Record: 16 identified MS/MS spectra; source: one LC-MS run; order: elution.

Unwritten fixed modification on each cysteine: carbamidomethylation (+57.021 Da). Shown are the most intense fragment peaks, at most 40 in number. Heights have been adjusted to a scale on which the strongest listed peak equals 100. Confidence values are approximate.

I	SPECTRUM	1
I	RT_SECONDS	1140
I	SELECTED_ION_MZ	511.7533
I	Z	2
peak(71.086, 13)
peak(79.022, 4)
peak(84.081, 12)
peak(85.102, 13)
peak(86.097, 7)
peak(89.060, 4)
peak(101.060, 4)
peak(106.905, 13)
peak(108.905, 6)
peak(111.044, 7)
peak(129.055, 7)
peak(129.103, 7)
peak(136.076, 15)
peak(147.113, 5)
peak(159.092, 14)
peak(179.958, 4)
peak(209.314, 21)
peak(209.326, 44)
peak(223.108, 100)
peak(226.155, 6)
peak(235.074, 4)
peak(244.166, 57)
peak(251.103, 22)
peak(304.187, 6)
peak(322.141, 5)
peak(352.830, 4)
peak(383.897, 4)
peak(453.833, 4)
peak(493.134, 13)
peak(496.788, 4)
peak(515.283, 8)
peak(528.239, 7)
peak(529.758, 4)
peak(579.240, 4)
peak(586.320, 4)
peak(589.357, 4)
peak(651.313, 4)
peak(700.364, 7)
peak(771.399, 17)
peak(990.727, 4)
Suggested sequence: SYANAGVDPK at M+1
Reliability: 0.99
Next best: -
Peak identities: 84.081 = imm(K-NH3), 129.103 = y1-H2O, 136.076 = imm(Y), 147.113 = y1, 223.108 = a2, 226.155 = y2-H2O, 244.166 = y2, 251.103 = b2, 322.141 = b3, 515.283 = y5, 586.320 = y6, 700.364 = y7, 771.399 = y8

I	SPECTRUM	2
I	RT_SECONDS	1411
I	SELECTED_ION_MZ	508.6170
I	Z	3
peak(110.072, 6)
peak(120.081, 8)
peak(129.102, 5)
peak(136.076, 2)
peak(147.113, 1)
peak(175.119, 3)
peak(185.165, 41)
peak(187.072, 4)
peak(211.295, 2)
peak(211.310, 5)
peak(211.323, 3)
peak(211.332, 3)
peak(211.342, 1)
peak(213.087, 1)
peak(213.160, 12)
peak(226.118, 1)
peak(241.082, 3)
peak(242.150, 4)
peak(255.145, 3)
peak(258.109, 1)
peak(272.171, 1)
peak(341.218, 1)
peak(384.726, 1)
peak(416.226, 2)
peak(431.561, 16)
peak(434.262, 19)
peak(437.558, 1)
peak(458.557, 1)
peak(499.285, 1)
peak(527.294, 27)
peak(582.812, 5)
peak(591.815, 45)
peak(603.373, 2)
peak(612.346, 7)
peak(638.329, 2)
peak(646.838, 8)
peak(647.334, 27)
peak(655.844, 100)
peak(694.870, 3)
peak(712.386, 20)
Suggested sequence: VLQEGEVRPVGSPR at M+1
Reliability: 0.99
Next best: -
Peak identities: 175.119 = y1, 185.165 = a2, 187.072 = internal EG, 213.160 = b2, 242.150 = internal LQ, 255.145 = y2-NH3, 258.109 = internal QE, 272.171 = y2, 341.218 = b3, 384.726 = y7^2, 416.226 = y4, 434.262 = y8^2, 527.294 = y10^2, 591.815 = y11^2, 612.346 = y6, 646.838 = y12-H2O^2, 647.334 = y12-NH3^2, 655.844 = y12^2, 712.386 = y13^2

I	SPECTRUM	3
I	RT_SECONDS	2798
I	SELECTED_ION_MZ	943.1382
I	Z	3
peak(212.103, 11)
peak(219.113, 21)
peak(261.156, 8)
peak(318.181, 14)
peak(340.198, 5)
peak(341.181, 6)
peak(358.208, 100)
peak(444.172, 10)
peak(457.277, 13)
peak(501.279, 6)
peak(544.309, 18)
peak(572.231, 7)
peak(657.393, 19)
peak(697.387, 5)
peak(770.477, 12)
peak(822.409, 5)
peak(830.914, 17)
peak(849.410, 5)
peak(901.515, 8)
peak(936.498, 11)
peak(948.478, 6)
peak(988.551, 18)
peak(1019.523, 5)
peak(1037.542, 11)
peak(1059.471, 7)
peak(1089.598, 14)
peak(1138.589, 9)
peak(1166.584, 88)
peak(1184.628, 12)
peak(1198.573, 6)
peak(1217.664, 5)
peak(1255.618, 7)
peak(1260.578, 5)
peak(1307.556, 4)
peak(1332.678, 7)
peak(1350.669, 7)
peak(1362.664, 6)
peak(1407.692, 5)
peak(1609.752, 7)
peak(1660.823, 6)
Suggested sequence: FAVIGRYETEPSGSDQTSMILSVPNK at M+1
Reliability: 0.99
Next best: -
Peak identities: 212.103 = internal PN, 219.113 = b2, 261.156 = y2, 318.181 = b3, 340.198 = y3-H2O, 341.181 = y3-NH3, 358.208 = y3, 444.172 = internal PSGSD, 457.277 = y4, 544.309 = y5, 572.231 = internal PSGSDQ, 657.393 = y6, 770.477 = y7, 822.409 = y16-NH3^2, 830.914 = y16^2, 901.515 = y8, 936.498 = b8, 988.551 = y9, 1019.523 = b9-H2O, 1037.542 = b9, 1089.598 = y10, 1138.589 = a10, 1166.584 = b10, 1198.573 = y22^2, 1217.664 = y11, 1332.678 = y12, 1350.669 = b12, 1407.692 = b13, 1609.752 = b15, 1660.823 = y16

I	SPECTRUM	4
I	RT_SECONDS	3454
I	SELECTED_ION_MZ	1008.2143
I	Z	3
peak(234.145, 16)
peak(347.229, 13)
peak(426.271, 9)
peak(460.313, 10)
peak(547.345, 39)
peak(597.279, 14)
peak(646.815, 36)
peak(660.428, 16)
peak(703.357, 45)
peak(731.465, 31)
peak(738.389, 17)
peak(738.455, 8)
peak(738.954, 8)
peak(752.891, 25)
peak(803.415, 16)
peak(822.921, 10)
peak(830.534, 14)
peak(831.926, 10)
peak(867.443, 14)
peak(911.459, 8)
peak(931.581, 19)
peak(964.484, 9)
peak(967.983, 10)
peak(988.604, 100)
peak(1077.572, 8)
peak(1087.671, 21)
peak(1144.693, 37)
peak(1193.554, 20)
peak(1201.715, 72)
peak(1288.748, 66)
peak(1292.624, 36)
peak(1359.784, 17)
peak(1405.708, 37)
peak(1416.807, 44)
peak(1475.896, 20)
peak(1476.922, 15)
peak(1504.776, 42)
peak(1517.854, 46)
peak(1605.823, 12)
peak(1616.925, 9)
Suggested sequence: GGVDGPVRPGDGEVLVTGASGGVGTVAISLLSK at M+1
Reliability: 0.99
Next best: -
Peak identities: 234.145 = y2, 347.229 = y3, 460.313 = y4, 547.345 = y5, 597.279 = b13^2, 646.815 = b14^2, 660.428 = y6, 703.357 = b15^2, 731.465 = y7, 738.389 = b8, 752.891 = b16^2, 803.415 = b17^2, 822.921 = b18-H2O^2, 830.534 = y8, 831.926 = b18^2, 867.443 = b19^2, 931.581 = y9, 967.983 = b22^2, 988.604 = y10, 1087.671 = y11, 1144.693 = y12, 1193.554 = b13, 1201.715 = y13, 1288.748 = y14, 1292.624 = b14, 1359.784 = y15, 1405.708 = b15, 1416.807 = y16, 1504.776 = b16, 1517.854 = y17, 1605.823 = b17, 1616.925 = y18

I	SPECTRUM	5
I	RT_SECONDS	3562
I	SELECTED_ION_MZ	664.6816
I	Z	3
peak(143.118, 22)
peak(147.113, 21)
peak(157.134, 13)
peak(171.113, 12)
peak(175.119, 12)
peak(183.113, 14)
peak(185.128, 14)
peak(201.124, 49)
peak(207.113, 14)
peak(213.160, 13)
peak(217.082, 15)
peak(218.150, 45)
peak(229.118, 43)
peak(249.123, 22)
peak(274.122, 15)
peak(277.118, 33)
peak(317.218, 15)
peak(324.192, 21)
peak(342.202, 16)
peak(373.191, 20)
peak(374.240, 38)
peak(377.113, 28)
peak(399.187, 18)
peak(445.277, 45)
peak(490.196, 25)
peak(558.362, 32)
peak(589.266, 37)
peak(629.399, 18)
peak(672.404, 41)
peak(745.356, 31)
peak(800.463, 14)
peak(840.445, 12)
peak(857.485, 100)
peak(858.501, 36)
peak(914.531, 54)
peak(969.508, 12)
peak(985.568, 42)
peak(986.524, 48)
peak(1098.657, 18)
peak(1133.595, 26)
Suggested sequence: TDCLVVGLFEGQNLAGVAK at M+1
Reliability: 0.99
Next best: -
Peak identities: 143.118 = internal GL-CO, 147.113 = y1, 157.134 = internal LA-CO, 171.113 = internal GL, 185.128 = internal LA, 201.124 = y2-NH3, 213.160 = internal LV, 217.082 = b2, 218.150 = y2, 249.123 = internal FE-CO, 274.122 = internal CL, 277.118 = internal FE, 317.218 = y3, 373.191 = internal CLV, 374.240 = y4, 377.113 = b3, 445.277 = y5, 490.196 = b4, 558.362 = y6, 589.266 = b5, 672.404 = y7, 745.356 = b7, 800.463 = y8, 857.485 = y9, 969.508 = y10-NH3, 986.524 = y10, 1133.595 = y11

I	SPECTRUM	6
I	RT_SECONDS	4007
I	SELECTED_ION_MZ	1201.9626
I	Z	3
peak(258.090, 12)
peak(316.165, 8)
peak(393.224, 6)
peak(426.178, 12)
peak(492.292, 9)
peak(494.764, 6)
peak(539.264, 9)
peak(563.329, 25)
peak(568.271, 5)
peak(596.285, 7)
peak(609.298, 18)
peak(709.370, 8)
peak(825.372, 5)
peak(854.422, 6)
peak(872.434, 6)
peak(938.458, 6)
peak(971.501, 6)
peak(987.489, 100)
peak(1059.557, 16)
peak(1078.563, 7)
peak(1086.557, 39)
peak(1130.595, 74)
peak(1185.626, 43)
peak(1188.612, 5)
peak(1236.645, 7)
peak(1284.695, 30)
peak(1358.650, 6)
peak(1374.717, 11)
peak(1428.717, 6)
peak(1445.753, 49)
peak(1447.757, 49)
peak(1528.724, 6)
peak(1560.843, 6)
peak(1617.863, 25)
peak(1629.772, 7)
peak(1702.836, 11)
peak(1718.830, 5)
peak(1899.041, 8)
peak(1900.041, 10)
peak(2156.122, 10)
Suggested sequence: HAALVAPEQAAAPFAPCPALGLYVVVPSAEWIER at M+3
Reliability: 0.90
Next best: -
Peak identities: 258.090 = internal PC, 316.165 = internal APF, 393.224 = b4, 426.178 = internal APCP, 492.292 = b5, 494.764 = b10^2, 539.264 = internal PCPAL, 563.329 = b6, 568.271 = internal PEQAAA, 596.285 = internal PCPALG, 872.434 = y7-H2O, 971.501 = b10-NH3, 987.489 = y8, 1059.557 = b11, 1078.563 = y19^2, 1086.557 = y9, 1130.595 = b12, 1185.626 = y10, 1284.695 = y11, 1374.717 = b14, 1428.717 = b15-NH3, 1445.753 = b15, 1447.757 = y12, 1560.843 = y13, 1617.863 = y14, 1702.836 = b17, 1899.041 = y17, 1900.041 = y17 13C, 2156.122 = y19

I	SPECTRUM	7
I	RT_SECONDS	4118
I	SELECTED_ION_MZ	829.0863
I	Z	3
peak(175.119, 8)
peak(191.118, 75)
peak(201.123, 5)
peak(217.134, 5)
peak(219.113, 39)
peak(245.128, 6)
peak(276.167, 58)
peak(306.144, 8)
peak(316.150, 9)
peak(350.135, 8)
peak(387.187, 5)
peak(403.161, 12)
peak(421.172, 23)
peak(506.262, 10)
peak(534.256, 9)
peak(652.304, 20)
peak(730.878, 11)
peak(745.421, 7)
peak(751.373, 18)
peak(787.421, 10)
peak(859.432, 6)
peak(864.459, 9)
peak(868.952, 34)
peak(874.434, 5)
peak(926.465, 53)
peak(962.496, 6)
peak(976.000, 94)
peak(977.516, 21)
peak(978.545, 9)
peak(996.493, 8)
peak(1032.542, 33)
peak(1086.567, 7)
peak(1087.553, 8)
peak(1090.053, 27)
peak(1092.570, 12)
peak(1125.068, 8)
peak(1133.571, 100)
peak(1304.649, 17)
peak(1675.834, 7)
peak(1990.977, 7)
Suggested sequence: AFSDIVDYLRPDDLLVFNDTR at M+1
Reliability: 0.99
Next best: -
Peak identities: 175.119 = y1, 191.118 = a2, 219.113 = b2, 276.167 = y2, 306.144 = b3, 316.150 = internal SDI, 350.135 = internal FSD, 403.161 = b4-H2O, 421.172 = b4, 506.262 = a5, 534.256 = b5, 652.304 = y5, 730.878 = y12^2, 751.373 = y6, 787.421 = y13^2, 864.459 = y7, 868.952 = y14^2, 926.465 = y15^2, 976.000 = y16^2, 1032.542 = y17^2, 1090.053 = y18^2, 1092.570 = y9, 1125.068 = y19-NH3^2, 1133.571 = y19^2, 1304.649 = y11

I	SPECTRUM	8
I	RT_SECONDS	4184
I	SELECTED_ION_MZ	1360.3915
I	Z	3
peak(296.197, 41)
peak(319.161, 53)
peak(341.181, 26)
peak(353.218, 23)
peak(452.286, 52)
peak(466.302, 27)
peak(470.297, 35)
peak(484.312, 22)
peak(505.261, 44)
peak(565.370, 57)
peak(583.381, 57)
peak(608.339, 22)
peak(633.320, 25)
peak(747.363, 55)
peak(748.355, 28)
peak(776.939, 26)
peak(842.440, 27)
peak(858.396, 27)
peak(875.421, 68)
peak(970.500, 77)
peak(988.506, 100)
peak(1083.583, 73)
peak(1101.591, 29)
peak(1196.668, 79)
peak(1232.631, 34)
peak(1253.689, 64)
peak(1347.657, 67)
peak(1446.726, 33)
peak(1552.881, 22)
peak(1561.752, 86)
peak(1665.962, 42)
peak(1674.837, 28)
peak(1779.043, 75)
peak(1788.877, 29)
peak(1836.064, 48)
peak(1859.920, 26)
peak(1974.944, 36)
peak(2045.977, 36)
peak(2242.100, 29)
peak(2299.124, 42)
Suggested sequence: ITVLGVPDKPGIAYQILGPVADANIDVDMIIQNQSVDGK at M+2
Reliability: 0.99
Next best: -
Peak identities: 296.197 = b3-H2O, 319.161 = y3, 341.181 = internal PDK, 466.302 = b5-H2O, 484.312 = b5, 505.261 = y5, 565.370 = b6-H2O, 583.381 = b6, 608.339 = internal PDKPGI, 633.320 = y6, 747.363 = y7, 776.939 = b15^2, 858.396 = y8-NH3, 875.421 = y8, 970.500 = y9-H2O, 988.506 = y9, 1083.583 = y10-H2O, 1101.591 = y10, 1232.631 = y11, 1347.657 = y12, 1446.726 = y13, 1552.881 = b15, 1561.752 = y14, 1665.962 = b16, 1674.837 = y15, 1779.043 = b17, 1788.877 = y16, 1836.064 = b18, 1859.920 = y17, 1974.944 = y18, 2045.977 = y19, 2242.100 = y21, 2299.124 = y22

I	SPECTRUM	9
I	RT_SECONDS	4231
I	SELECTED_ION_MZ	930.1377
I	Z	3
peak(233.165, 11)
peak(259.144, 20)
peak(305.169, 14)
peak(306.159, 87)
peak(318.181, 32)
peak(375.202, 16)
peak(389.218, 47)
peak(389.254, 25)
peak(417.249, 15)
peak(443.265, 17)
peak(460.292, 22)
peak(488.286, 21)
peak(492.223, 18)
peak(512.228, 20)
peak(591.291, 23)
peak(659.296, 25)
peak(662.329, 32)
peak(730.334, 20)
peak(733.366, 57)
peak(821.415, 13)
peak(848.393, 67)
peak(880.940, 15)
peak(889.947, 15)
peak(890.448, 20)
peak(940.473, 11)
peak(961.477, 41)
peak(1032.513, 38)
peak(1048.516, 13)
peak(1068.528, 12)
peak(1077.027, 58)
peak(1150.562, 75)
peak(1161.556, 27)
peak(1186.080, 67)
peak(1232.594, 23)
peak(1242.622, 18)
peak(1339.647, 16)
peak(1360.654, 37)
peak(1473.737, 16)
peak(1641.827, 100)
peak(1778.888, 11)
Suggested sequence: VGFLAFGSMVHPALGAAEALDAAVADMR at M+1
Reliability: 0.99
Next best: -
Peak identities: 306.159 = y2, 318.181 = internal GFL, 389.218 = internal GFLA, 389.254 = a4, 417.249 = b4, 460.292 = a5, 488.286 = b5, 492.223 = y4, 591.291 = y5, 662.329 = y6, 733.366 = y7, 821.415 = y17^2, 848.393 = y8, 880.940 = y18-H2O^2, 889.947 = y18^2, 890.448 = y18^2 13C, 961.477 = y9, 1032.513 = y10, 1048.516 = y21^2, 1077.027 = y22^2, 1150.562 = y23^2, 1161.556 = y11, 1186.080 = y24^2, 1232.594 = y12, 1242.622 = y25^2, 1360.654 = y14, 1473.737 = y15, 1641.827 = y17, 1778.888 = y18

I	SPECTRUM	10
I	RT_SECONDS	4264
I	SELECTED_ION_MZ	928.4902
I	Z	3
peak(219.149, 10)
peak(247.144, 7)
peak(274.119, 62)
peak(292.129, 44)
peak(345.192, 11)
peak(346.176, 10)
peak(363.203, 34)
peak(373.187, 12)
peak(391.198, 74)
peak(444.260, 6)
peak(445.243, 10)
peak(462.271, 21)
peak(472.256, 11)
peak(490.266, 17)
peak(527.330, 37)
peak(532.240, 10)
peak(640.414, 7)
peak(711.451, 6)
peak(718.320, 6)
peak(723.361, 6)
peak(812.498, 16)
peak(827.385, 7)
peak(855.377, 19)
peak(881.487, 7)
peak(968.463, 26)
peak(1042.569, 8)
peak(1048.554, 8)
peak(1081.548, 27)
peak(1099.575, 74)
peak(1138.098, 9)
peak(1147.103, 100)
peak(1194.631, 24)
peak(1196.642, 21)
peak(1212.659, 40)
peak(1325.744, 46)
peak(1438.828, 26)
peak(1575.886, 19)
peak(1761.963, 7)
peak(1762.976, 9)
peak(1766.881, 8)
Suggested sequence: GSFVVPTAFDWHLLIGDDTALPAIAR at M+1
Reliability: 0.99
Next best: -
Peak identities: 219.149 = internal FV-CO, 247.144 = internal FV, 274.119 = b3-H2O, 292.129 = b3, 363.203 = a4, 373.187 = b4-H2O, 391.198 = b4, 462.271 = a5, 472.256 = b5-H2O, 490.266 = b5, 527.330 = y5, 532.240 = internal PTAFD, 640.414 = y6, 711.451 = y7, 718.320 = internal PTAFDW, 812.498 = y8, 881.487 = y16^2, 1099.575 = y11, 1138.098 = y21-H2O^2, 1147.103 = y21^2, 1196.642 = y22^2, 1212.659 = y12, 1325.744 = y13, 1438.828 = y14, 1575.886 = y15, 1761.963 = y16, 1762.976 = y16 13C

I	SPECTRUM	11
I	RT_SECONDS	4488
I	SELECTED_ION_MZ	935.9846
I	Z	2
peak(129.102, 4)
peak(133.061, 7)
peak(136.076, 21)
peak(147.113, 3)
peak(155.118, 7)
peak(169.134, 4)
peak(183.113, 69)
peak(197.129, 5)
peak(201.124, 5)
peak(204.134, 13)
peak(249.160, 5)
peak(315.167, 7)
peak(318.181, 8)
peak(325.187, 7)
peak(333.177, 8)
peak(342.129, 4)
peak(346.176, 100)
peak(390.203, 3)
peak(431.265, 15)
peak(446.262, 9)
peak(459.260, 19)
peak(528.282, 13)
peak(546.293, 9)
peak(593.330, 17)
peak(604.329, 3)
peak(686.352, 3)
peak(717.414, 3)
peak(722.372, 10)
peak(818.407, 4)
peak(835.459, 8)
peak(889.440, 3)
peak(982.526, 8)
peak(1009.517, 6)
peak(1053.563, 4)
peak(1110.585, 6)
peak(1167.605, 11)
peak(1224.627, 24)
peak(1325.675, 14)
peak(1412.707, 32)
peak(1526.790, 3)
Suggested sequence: (+26.02)-VGYISTGGGAFLEFLEGK
Reliability: 0.85
Next best: anything else (0.15)
Peak identities: 129.102 = y1-H2O, 136.076 = imm(Y), 147.113 = y1, 155.118 = a2, 183.113 = b2, 201.124 = internal IS, 204.134 = y2, 315.167 = y3-H2O, 318.181 = a3, 333.177 = y3, 346.176 = b3, 390.203 = internal FLE, 431.265 = a4, 446.262 = y4, 459.260 = b4, 528.282 = b5-H2O, 546.293 = b5, 593.330 = y5, 686.352 = b7-H2O, 722.372 = y6, 818.407 = b9, 835.459 = y7, 889.440 = b10, 982.526 = y8, 1053.563 = y9, 1110.585 = y10, 1167.605 = y11, 1224.627 = y12, 1325.675 = y13, 1412.707 = y14

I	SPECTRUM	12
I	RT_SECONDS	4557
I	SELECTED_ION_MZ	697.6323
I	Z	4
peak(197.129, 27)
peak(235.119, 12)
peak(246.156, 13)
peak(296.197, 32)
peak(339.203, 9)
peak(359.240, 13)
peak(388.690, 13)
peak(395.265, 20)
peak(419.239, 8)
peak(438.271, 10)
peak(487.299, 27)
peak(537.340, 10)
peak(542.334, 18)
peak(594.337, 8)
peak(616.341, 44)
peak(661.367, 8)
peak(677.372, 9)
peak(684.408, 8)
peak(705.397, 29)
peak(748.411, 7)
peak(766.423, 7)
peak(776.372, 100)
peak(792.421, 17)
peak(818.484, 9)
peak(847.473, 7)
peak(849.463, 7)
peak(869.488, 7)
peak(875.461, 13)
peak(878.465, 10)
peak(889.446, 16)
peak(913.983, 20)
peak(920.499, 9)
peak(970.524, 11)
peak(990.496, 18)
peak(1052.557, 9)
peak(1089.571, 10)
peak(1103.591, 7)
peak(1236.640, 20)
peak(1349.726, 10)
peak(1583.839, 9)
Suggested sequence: AAPVVVFYLATAPHLFVTICEQLAR at M+1
Reliability: 0.99
Next best: -
Peak identities: 197.129 = internal PV, 235.119 = internal PH, 246.156 = y2, 296.197 = internal PVV, 339.203 = b4, 359.240 = y3, 388.690 = y6^2, 395.265 = internal PVVV, 419.239 = internal APHL, 438.271 = b5, 487.299 = y4, 537.340 = b6, 542.334 = internal PVVVF, 594.337 = internal PHLFV, 616.341 = y5, 684.408 = b7, 705.397 = internal PVVVFY, 776.372 = y6, 792.421 = y13^2, 847.473 = b8, 878.465 = y15^2, 913.983 = y16^2, 970.524 = y17^2, 990.496 = y8, 1089.571 = y9, 1236.640 = y10, 1349.726 = y11, 1583.839 = y13

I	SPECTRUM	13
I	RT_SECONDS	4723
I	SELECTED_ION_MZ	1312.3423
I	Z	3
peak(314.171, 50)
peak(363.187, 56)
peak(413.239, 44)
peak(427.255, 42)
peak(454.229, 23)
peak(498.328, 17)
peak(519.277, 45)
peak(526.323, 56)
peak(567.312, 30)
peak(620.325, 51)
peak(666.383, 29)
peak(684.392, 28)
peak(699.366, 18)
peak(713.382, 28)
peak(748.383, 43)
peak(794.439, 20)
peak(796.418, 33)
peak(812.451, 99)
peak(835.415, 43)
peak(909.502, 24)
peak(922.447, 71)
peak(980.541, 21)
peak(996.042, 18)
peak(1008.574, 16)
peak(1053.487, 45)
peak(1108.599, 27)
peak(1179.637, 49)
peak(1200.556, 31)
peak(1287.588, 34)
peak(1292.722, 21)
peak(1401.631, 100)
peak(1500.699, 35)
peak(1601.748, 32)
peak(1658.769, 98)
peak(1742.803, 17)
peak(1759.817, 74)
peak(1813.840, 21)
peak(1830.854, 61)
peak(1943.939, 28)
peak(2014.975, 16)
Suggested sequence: IAELVSAQPVTIQAADLAQALATGTVNSFMSSGATGVDTK at M+1
Reliability: 0.99
Next best: -
Peak identities: 314.171 = b3, 363.187 = y3, 413.239 = internal AELV, 427.255 = b4, 498.328 = a5, 519.277 = y5, 526.323 = b5, 620.325 = y6, 666.383 = b7-H2O, 684.392 = b7, 748.383 = y8, 794.439 = b8-H2O, 812.451 = b8, 835.415 = y9, 909.502 = b9, 922.447 = y10, 1008.574 = b10, 1053.487 = y11, 1200.556 = y12, 1287.588 = y13, 1401.631 = y14, 1500.699 = y15, 1601.748 = y16, 1658.769 = y17, 1742.803 = y18-NH3, 1759.817 = y18, 1813.840 = y19-NH3, 1830.854 = y19, 1943.939 = y20, 2014.975 = y21

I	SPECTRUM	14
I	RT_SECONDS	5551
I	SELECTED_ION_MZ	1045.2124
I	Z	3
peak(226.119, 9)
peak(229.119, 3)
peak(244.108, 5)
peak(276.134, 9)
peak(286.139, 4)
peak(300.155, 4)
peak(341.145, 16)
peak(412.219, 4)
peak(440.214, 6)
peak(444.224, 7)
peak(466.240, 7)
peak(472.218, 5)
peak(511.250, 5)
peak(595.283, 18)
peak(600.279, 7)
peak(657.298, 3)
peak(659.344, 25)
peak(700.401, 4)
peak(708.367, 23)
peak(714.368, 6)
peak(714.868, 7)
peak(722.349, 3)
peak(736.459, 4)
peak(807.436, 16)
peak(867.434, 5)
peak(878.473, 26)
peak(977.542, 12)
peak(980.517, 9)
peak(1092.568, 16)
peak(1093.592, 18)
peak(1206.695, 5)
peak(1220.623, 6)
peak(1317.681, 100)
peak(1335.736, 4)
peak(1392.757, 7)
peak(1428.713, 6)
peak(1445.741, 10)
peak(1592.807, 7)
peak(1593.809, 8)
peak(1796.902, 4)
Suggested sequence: DLGWQGPILLLEGFFQPQDVAVIEQYR at M+2
Reliability: 0.99
Next best: -
Peak identities: 226.119 = internal QP, 229.119 = b2, 244.108 = internal GW, 276.134 = internal FQ, 286.139 = b3, 300.155 = internal LEG, 341.145 = internal PQD, 440.214 = internal PQDV, 444.224 = a4, 466.240 = y3, 472.218 = b4, 511.250 = internal PQDVA, 595.283 = y4, 600.279 = b5, 657.298 = b6, 659.344 = y11^2, 708.367 = y5, 714.368 = y12-H2O^2, 714.868 = y12-NH3^2, 807.436 = y6, 867.434 = b8, 878.473 = y7, 977.542 = y8, 980.517 = b9, 1092.568 = y9, 1093.592 = b10, 1206.695 = b11, 1220.623 = y10, 1317.681 = y11, 1335.736 = b12, 1392.757 = b13, 1428.713 = y12-NH3, 1445.741 = y12, 1592.807 = y13, 1593.809 = y13 13C, 1796.902 = y15

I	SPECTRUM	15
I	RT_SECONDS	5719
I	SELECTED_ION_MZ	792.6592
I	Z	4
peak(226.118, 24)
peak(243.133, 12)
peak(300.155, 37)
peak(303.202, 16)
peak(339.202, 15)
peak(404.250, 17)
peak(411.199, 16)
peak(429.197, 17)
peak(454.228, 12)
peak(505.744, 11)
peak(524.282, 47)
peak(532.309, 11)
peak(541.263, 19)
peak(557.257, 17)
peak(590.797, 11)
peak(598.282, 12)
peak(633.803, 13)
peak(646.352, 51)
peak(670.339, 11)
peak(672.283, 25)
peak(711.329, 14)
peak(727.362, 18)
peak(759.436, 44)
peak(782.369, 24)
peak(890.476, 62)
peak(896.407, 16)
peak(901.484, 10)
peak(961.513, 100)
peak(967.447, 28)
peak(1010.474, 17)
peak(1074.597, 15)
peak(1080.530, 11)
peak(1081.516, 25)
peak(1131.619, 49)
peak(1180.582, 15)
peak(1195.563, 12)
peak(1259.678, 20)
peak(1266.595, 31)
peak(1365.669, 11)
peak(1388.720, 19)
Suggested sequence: ANPQIDQEALDAVIGEIEQGIAMLNQTVGK at M+2
Reliability: 0.99
Next best: -
Peak identities: 226.118 = internal PQ, 243.133 = internal EI, 300.155 = internal ALD, 303.202 = y3, 339.202 = internal PQI, 404.250 = y4, 411.199 = b4, 429.197 = internal EALD, 454.228 = internal PQID, 524.282 = b5, 532.309 = y5, 646.352 = y6, 711.329 = internal PQIDQE, 759.436 = y7, 890.476 = y8, 896.407 = b8, 961.513 = y9, 967.447 = b9, 1074.597 = y10, 1080.530 = b10, 1131.619 = y11, 1195.563 = b11, 1259.678 = y12, 1266.595 = b12, 1365.669 = b13, 1388.720 = y13

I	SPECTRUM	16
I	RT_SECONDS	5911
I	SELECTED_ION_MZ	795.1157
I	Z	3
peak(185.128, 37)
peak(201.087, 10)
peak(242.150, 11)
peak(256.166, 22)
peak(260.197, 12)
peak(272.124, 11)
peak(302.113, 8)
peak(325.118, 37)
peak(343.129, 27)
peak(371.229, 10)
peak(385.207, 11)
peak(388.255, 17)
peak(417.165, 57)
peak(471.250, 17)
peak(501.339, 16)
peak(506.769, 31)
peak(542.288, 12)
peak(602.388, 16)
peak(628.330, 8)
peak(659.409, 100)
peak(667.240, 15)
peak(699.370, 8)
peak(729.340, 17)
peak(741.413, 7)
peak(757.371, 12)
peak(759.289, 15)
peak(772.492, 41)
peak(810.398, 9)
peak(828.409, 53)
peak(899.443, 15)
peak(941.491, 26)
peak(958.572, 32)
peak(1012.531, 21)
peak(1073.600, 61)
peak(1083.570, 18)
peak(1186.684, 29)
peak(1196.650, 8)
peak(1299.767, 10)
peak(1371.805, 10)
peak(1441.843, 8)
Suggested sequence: ALAEASDAVIAALLDWIGTLQLK at M+1
Reliability: 0.99
Next best: -
Peak identities: 185.128 = b2, 201.087 = internal AE, 242.150 = internal LQ, 256.166 = b3, 260.197 = y2, 272.124 = internal AEA, 302.113 = internal DW, 371.229 = y3-NH3, 385.207 = b4, 388.255 = y3, 501.339 = y4, 602.388 = y5, 659.409 = y6, 729.340 = b8, 772.492 = y7, 810.398 = b9-H2O, 828.409 = b9, 941.491 = b10, 958.572 = y8, 1012.531 = b11, 1073.600 = y9, 1083.570 = b12, 1186.684 = y10, 1196.650 = b13, 1299.767 = y11, 1441.843 = y13

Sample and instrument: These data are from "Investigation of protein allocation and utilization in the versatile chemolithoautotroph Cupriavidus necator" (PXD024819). Organism(s): Cupriavidus necator H16. The study asks how the chemolithoautotroph Cupriavidus necator H16 allocates its proteome across growth conditions. Cells were grown in chemostats limited by fructose, formate, succinate or ammonium, with the dilution (growth) rate raised stepwise from 0.05 to 0.25 per hour. Steady-state proteomes were quantified label-free and used to constrain a resource balance analysis model. Bead-beating lysis in urea/TEAB, DTT reduction, chloroacetamide alkylation, Lys-C and trypsin digestion, SPE cleanup; nanoLC C18 (50 cm) 90 min gradient on Q Exactive HF, data-dependent top-8 acquisition, label-free. Recorded for this sample: strain: H16 (DSM 428); genome: GCA_000009285.2; material: whole cells; setting: chemostat steady state; medium: minimal medium, ammonium limitation (fructose carbon source); dilution rate: 0.20 per hour. The proteins underwent trypsin digestion. Acquired on Q Exactive HF with HCD.